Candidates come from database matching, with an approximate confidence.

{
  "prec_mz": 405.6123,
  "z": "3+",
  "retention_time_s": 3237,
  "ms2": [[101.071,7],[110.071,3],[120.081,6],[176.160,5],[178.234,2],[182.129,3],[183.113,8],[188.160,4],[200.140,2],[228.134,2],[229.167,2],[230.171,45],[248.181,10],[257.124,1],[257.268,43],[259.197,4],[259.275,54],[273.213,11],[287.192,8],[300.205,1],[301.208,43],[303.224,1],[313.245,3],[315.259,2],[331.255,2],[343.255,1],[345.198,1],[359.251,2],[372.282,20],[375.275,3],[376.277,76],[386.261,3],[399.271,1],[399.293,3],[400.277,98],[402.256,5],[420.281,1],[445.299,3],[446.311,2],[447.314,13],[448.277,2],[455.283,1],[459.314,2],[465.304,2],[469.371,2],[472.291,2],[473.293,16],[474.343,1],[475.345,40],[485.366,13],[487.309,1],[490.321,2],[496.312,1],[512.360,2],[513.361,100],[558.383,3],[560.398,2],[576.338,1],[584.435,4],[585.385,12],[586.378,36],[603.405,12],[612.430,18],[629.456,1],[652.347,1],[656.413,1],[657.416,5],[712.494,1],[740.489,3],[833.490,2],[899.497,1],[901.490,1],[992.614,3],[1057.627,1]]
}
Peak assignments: 376.28 = y1+ +K[TMT6plex] | 475.35 = y2+ +V | 603.41 = y3+ +Q | 301.21 = b1+ +[TMT6plex]-A | 400.28 = b2+ +V | 513.36 = b3+ +L | 612.43 = b4+ +V | 740.49 = b5+ +Q | 359.25 = y1-NH3+ | 586.38 = y3-NH3+ | 273.21 = a1+ | 372.28 = a2+ | 485.37 = a3+ | 584.44 = a4+ | 712.49 = a5+ | 200.14 = int(VQ-CO) | 228.13 = int(VQ) | 101.07 = imm(Q) | 230.17 = cleaved tag
Sequence: [TMT6plex]-AVLVQVK[TMT6plex] - 0.99
PTMs: a TMT 6/10/11-plex tag on the N-terminus and a TMT 6/10/11-plex tag on K7; Formula: C51[13C]8H105N11[15N]2O13; Explained intensity: 66%; Backbone bonds with an ion: 6 of 6; Organism: Bacillus subtilis; Order not shown by the fragments: none

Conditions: Sample source (organism): Bacillus subtilis PY79. Spores lysed in 8 M urea, reduced with TCEP, alkylated with chloroacetamide, digested with LysC and trypsin, C18 desalted, TMT10plex labelled, high-pH reversed-phase fractionated into 8 fractions; nano-UPLC C18 with Orbitrap Fusion Lumos HCD data-dependent acquisition. The sample: strain: PY79; material: mature spores; extract: high pH reversed-phase peptide fraction; fraction: 7. Proteins were proteolysed with trypsin.